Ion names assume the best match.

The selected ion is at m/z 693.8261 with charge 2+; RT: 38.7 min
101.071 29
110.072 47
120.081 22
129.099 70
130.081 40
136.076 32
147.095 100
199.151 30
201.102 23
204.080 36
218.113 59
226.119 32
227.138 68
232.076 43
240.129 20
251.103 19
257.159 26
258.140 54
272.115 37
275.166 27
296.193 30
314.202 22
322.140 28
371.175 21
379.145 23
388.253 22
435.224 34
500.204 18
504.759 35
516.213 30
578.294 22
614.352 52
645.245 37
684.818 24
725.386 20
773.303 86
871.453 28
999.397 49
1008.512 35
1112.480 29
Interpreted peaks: 388.253 [y3], 614.352 [y5], 871.453 [y7], 1008.512 [y8], 504.759 [y8 2+], 578.294 [y9 2+], 232.076 [b2], 379.145 [b3], 645.245 [b5], 773.303 [b6], 999.397 [b8], 500.204 [b8 2+], 1112.480 [b9], 257.159 [y2-H2O], 725.386 [y6-NH3], 204.080 [a2], 684.818 [precursor-H2O 2+], 226.119 [int(QP)], 101.071 [imm Q], 110.072 [imm H], 120.081 [imm F]
Possible sequences:
1) C[Carbamidomethyl]AFHEQPELQK (secure)
Mods: carbamidomethylation on C1 | Formula: C60H91N17O19S | Theoretical neutral mass: 1385.6398 Da | Precursor error: -1.5 ppm | Matched intensity: 49% | Backbone bonds with an ion: 7 of 10 | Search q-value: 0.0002 | Neutral mass: 1385.638 Da | Order taken from the database: C1-A2, P7-E8, Q10-K11

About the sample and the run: Biological source: Homo sapiens. The peptides come from proteins digested with trypsin. The mass spectrometer was Q Exactive.